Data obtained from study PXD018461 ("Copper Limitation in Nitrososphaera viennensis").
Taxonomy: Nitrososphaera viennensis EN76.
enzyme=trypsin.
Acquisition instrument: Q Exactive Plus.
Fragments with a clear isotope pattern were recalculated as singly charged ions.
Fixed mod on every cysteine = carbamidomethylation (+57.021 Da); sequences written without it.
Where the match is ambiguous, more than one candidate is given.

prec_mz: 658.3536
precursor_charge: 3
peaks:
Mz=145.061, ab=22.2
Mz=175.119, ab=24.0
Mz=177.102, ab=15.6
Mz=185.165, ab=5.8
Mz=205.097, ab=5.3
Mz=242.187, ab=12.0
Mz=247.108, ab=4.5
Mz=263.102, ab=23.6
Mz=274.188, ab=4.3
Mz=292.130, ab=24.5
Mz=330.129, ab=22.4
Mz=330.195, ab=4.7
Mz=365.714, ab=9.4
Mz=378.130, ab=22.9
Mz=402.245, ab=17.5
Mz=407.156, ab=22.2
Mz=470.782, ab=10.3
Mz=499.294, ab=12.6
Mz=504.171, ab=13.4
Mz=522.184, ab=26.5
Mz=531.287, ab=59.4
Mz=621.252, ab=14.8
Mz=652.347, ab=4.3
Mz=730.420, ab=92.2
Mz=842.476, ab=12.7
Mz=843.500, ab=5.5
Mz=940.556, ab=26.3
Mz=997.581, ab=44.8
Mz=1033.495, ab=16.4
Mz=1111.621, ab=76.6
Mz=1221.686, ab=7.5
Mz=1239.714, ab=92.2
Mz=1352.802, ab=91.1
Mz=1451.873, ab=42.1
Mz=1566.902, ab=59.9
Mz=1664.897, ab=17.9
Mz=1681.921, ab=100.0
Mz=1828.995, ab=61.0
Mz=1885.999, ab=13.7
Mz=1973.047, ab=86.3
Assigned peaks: 175.119 = y1 +R, 274.188 = y2 +V, 402.245 = y3 +Q, 531.287 = y4 +E, 330.195 = y5 2+ +K, 730.420 = y6 +A, 365.714 = y6 2+, 843.500 = y7 +I, 940.556 = y8 +P, 470.782 = y8 2+, 997.581 = y9 +G, 499.294 = y9 2+, 1111.621 = y10 +N, 1239.714 = y11 +K, 1352.802 = y12 +I, 1451.873 = y13 +V, 1566.902 = y14 +D, 1681.921 = y15 +D, 1828.995 = y16 +F, 1885.999 = y17 +G, 145.061 = b2 +SG, 292.130 = b3 +F, 407.156 = b4 +D, 522.184 = b5 +D, 621.252 = b6 +V, 1033.495 = b10, 1664.897 = y15-NH3, 504.171 = b5-H2O, 652.347 = precursor-H2O 3+, 1973.047 = precursor, 177.102 = int(GF-CO), 205.097 = int(GF), 242.187 = int(IK), 263.102 = int(FD), 330.129 = int(DDV), 378.130 = int(FDD)
Putative peptide: SGFDDVIKNGPIAKEQVR, secure
Modified residues: none; Formula: C86H141N25O28; Matched intensity: 98%; Cleavages seen: 17 of 17; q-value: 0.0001